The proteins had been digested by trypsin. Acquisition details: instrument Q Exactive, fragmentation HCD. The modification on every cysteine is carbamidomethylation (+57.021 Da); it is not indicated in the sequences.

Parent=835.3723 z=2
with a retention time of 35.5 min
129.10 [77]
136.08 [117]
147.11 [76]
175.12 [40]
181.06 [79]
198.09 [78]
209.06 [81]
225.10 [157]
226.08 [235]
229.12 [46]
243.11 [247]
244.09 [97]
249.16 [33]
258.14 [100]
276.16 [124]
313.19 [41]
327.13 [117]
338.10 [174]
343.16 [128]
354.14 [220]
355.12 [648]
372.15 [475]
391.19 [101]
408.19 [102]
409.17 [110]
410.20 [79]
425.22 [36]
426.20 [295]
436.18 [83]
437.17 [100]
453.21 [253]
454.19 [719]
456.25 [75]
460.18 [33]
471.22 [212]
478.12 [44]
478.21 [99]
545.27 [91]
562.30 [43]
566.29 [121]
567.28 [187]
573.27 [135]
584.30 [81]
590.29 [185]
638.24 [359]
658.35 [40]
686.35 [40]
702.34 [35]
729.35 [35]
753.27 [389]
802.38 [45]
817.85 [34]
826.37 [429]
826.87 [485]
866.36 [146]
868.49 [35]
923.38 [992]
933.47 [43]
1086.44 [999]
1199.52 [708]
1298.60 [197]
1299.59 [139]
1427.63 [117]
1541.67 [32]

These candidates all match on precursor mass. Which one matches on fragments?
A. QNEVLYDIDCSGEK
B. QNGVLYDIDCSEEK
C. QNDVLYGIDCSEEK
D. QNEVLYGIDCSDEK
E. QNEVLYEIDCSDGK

Option D, QNEVLYGIDCSDEK. b and y ions matched in the spectrum: 12 for A, 5 for B, 5 for C, 16 for D and 11 for E.

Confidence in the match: 0.99
What each peak is: y1+ = 147.11, y2+ = 276.16, y4+ = 478.21, y5+ = 638.24, y6+ = 753.27, y7+ = 866.36, y8+ = 923.38, y9+ = 1086.44, y10+ = 1199.52, y11+ = 1298.60, y12+ = 1427.63, y13+ = 1541.67, b2+ = 243.11, b3+ = 372.15, b4+ = 471.22, b5+ = 584.30, y1-H2O+ = 129.10, y2-H2O+ = 258.14, b2-H2O+ = 225.10, b2-NH3+ = 226.08, b3-H2O+ = 354.14, b3-NH3+ = 355.12, b4-H2O+ = 453.21, b4-NH3+ = 454.19, b5-H2O+ = 566.29, b5-NH3+ = 567.28, b6-H2O+ = 729.35, precursor-H2O++ = 826.37, precursor-NH3++ = 826.87, internal EV = 229.12, internal NE = 244.09, internal NEV = 343.16, internal NEVL = 456.25, internal DCSD = 478.12, immonium Y = 136.08